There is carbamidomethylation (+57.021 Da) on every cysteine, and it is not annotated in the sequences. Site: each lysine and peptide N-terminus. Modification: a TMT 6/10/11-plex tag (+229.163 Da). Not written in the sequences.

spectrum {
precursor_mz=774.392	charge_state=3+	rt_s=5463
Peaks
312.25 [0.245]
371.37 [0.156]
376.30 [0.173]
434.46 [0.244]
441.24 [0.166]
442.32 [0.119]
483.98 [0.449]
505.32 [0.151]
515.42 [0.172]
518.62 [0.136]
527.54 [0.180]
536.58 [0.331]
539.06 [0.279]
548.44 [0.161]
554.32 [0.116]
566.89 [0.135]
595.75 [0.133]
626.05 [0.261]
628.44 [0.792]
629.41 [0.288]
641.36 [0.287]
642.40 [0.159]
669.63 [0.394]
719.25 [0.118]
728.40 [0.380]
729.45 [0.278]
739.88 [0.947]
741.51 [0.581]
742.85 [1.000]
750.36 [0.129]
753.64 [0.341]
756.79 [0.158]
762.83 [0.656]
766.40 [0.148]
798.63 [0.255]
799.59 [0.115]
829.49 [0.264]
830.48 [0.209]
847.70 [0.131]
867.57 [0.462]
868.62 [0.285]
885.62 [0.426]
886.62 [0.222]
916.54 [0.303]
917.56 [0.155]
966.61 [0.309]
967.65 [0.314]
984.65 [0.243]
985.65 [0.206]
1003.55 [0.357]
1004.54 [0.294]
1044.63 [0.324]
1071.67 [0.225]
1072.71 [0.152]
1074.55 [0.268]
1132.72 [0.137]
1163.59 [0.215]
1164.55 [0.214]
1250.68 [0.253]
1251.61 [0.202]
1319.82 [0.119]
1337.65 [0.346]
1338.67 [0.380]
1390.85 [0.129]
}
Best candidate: DVALLGSVSSCSSTSSLEHR - confident
Molecular formula: C92[13C]4H162N27[15N]O36S | Monoisotopic mass: 2320.1532 Da | Bonds covered: 16 of 19 | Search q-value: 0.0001 | Source protein: CAP-Gly domain-containing linker protein 4 (CLIP4, Q8N3C7) | Observed mass: 2320.154 Da | Order taken from the database: D1-A3, H19-R20
Marked peaks: 628.44 b4, 762.83 y14++, 741.51 b5, 867.57 b7-H2O, 885.62 b7, 669.63 y12++, 728.40 y6, 1003.55 y9, 1337.65 y12, 966.61 b8-H2O, 916.54 y8, 629.41 b4 iso1, 641.36 y5, 868.62 b7-H2O iso1, 829.49 y7, 626.05 y11++, 798.63 b6, 1250.68 y11, 312.25 y2, 984.65 b8, 1071.67 b9, 886.62 b7 iso1, 1163.59 y10, 1251.61 y11 iso1, 515.42 b3, 441.24 y3, 642.40 y5 iso1, 917.56 y8 iso1, 1072.71 b9 iso1, 847.70 y16++, 719.25 y13++, 554.32 y4, 799.59 b6 iso1

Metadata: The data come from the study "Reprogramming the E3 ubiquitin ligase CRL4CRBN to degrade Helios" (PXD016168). The biological material was derived from Homo sapiens. The sample: run type: fraction series; strain: Jurkat; material: cells; health: T-cell acute lymphoblastic leukemia cell line; time: 4 hours; tmt channels: vehicle (DMSO) x3, ALV1 1 µM, ALV2 1 µM; fraction: 12. Protein digestion was performed with trypsin. Acquired on Orbitrap Fusion Lumos with CID. MS2 resolution: low (0.5 m/z tolerance).